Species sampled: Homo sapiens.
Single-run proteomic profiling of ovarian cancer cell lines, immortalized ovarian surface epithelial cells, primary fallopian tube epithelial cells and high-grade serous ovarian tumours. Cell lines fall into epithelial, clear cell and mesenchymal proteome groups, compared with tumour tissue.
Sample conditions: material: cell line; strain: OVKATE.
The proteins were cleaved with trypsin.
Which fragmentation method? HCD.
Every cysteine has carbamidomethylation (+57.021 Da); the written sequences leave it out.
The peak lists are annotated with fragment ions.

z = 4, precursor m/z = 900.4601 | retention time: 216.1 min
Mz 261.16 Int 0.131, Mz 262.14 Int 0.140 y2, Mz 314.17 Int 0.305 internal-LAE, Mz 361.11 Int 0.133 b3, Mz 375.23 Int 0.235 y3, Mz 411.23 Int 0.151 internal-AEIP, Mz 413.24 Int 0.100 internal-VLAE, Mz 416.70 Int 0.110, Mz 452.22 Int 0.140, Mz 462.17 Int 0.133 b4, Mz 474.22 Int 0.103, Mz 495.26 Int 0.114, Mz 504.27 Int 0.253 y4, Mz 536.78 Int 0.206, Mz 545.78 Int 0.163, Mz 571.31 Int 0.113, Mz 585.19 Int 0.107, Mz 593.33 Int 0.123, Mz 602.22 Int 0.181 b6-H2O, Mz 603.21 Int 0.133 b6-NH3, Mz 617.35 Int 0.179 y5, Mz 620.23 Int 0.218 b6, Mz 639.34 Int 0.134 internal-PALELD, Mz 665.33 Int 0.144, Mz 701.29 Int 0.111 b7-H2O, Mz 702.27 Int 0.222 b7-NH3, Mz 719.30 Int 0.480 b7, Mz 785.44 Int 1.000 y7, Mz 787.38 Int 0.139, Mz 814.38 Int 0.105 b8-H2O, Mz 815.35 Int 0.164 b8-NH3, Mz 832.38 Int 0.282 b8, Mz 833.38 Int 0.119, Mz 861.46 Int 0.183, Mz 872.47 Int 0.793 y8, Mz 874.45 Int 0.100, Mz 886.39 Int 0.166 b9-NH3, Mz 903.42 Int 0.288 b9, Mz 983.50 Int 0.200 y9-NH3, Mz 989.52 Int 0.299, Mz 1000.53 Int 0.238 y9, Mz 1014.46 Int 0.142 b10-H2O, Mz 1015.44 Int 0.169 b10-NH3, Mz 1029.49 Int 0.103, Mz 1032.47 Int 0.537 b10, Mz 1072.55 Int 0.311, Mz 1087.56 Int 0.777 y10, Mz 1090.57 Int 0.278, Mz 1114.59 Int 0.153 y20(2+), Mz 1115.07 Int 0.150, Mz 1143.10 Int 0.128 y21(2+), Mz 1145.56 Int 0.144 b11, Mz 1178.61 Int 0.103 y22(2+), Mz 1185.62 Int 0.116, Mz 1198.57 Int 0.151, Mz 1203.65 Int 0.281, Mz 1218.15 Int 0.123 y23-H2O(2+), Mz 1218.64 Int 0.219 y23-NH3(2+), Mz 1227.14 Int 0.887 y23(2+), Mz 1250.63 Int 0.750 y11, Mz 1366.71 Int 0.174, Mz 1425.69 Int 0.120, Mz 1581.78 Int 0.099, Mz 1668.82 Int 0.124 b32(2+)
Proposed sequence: NMDTSAVLAEIPAGPGREPVQTLYSQSPALELDK at M+1
Reliability: 0.90
PTMs: none | Elemental formula: C156H253N41O54S | Bond coverage: 20 of 33 | From protein: Nuclear receptor-binding protein (NRBP1, Q9UHY1) | Neutral mass: 3597.811 Da (M+1 peak)